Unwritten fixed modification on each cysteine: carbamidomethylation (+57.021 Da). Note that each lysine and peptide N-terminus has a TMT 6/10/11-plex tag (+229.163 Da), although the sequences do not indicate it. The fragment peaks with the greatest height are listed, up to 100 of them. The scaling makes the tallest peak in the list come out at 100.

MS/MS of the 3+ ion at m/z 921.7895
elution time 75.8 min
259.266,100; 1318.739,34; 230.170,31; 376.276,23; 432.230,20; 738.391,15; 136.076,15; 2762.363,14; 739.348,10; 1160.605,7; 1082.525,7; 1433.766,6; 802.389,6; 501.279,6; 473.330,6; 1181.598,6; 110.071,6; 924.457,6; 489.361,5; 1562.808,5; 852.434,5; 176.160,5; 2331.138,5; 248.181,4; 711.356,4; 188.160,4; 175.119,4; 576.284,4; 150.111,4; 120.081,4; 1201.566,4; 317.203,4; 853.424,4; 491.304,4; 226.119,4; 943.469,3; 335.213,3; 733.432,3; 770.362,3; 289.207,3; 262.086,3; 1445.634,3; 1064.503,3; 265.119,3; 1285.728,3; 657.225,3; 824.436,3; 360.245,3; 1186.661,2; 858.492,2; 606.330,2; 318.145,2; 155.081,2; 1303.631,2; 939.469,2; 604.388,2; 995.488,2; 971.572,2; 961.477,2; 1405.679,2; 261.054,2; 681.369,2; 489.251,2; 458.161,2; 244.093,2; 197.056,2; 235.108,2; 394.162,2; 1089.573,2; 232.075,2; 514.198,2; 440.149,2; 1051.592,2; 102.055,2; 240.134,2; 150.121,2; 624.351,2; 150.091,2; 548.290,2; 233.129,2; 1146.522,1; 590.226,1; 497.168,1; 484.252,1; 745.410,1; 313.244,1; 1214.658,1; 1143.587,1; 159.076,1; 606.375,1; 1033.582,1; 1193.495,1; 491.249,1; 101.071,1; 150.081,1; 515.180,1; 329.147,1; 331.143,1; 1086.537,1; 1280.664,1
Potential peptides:
* SDGSYISFDEN[+0.9840]ACVIIRDDK (confidence 99%)
Modified residues: deamidation on N11 | Elemental formula: C113[13C]8H189N27[15N]2O42S | Theoretical neutral mass: 2762.3475 Da | Bond coverage: 15 of 19 | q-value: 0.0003
Fragment assignments: y9 (1318.739), intact tag (230.170), y1 (376.276), b2 (432.230), Y immonium (136.076), b5 (739.348), y10 (1433.766), y11 (1562.808), b6 (852.434), a5 (711.356), b4 (576.284), F immonium (120.081), b9 (1201.566), b1 (317.203), y2 (491.304), a1 (289.207), b11 (1445.634), a6 (824.436), y5-NH3 (858.492), y3 (606.330), b7 (939.469), y6-NH3 (971.572), b3 (489.251), E immonium (102.055), y8++ (624.351), a4 (548.290), y4-NH3 (745.410), int ACV (331.143), b8 (1086.537)

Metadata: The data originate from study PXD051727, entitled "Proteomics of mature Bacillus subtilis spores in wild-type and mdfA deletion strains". Organism: Bacillus subtilis PY79. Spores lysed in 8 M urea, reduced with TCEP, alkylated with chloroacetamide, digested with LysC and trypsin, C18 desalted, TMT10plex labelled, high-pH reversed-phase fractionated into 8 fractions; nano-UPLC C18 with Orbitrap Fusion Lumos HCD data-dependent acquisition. Conditions of this sample: strain: PY79; material: mature spores; extract: high pH reversed-phase peptide fraction; fraction: 2. Protease used: trypsin.